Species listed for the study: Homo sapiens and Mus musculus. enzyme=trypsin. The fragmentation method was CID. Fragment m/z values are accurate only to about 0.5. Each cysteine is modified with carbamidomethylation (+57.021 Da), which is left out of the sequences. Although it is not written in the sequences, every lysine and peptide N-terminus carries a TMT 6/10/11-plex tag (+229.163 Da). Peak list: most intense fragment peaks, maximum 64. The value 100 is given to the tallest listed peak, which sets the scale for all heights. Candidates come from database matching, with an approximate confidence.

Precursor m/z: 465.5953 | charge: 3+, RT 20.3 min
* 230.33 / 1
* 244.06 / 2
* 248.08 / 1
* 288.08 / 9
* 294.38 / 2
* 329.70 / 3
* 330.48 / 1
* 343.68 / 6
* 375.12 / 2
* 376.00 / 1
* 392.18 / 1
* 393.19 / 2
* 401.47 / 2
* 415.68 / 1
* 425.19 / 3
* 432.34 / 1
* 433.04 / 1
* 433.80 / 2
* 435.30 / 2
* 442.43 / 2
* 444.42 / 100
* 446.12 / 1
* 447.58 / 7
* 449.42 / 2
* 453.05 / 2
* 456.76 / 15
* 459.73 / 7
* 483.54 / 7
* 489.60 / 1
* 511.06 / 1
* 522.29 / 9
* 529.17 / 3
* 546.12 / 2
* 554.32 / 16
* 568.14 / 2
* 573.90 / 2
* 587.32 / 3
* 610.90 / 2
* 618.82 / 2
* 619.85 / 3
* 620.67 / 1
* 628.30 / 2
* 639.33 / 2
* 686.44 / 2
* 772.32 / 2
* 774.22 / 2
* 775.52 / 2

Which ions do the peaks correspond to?
mz,ion
444.42,a2
459.73,precursor-H2O+++
529.17,b3
628.30,b4
639.33,y6

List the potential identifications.
1) ELGVQAGHAQR (confidence 95%)

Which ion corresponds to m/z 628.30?
m/z 628.30, ion b4, the first 4 residues (ELGV), charge 1+.

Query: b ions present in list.
b3 and b4.